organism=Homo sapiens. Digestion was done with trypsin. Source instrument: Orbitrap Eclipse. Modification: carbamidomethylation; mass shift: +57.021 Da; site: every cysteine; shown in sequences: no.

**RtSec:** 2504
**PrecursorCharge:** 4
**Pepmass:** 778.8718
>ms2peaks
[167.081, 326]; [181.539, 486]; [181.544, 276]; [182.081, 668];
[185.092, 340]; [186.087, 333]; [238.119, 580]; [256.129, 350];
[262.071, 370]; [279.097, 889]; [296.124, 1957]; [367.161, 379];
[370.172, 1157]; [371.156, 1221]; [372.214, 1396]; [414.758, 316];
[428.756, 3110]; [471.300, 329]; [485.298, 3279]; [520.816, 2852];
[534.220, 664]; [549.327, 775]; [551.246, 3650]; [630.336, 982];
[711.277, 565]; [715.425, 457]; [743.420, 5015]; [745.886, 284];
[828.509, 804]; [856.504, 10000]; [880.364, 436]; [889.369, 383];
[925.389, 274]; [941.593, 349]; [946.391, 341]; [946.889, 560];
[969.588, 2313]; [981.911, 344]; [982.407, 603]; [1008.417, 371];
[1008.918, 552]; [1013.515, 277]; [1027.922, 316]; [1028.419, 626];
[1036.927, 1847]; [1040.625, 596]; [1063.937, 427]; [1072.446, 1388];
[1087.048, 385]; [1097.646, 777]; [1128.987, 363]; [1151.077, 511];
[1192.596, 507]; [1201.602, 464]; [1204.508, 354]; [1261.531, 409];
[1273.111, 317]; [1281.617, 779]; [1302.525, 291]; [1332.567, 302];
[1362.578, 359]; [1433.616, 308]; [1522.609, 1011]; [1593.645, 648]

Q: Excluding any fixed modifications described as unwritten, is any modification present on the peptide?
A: No modification to report.

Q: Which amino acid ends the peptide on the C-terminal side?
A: Y (tyrosine).

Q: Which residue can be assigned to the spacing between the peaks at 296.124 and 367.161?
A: The separation is 71.037, consistent with alanine (A) at residue mass 71.037.

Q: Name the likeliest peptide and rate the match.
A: RPYGVGLLIAGYDDMGPHIFQTCPSANY [0.99]

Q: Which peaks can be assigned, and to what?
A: 167.081 (internal PS-H2O); 182.081 (y1); 185.092 (internal PS); 186.087 (internal AN); 238.119 (internal PSA-H2O); 256.129 (internal PSA); 279.097 (y2-NH3); 296.124 (y2); 367.161 (y3); 370.172 (internal PSAN); 372.214 (b7++); 428.756 (b8++); 485.298 (b9++); 520.816 (b10++); 534.220 (y5-NH3); 549.327 (b11++); 551.246 (y5); 630.336 (b6); 711.277 (y6); 715.425 (a7); 743.420 (b7); 745.886 (b14++); 828.509 (a8); 856.504 (b8); 941.593 (a9); 969.588 (b9); 1008.417 (y17++); 1008.918 (y17++ isotope); 1013.515 (b19++); 1027.922 (y18-H2O++); 1028.419 (y18-NH3++); 1036.927 (y18++); 1040.625 (b10); 1063.937 (y19-NH3++); 1072.446 (y19++); 1087.048 (b20++); 1097.646 (b11); 1128.987 (y20++); 1151.077 (b21++); 1192.596 (b22-H2O++); 1201.602 (b22++); 1273.111 (b23-NH3++); 1281.617 (b23++)

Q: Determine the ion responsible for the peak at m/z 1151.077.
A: m/z 1151.077 = b21++; the first 21 residues (RPYGVGLLIAGYDDMGPHIFQ), charge 2+.

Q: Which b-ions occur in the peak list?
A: b6, b7, b8, b9, b10, b11, b14, b19, b20, b21, b22 and b23.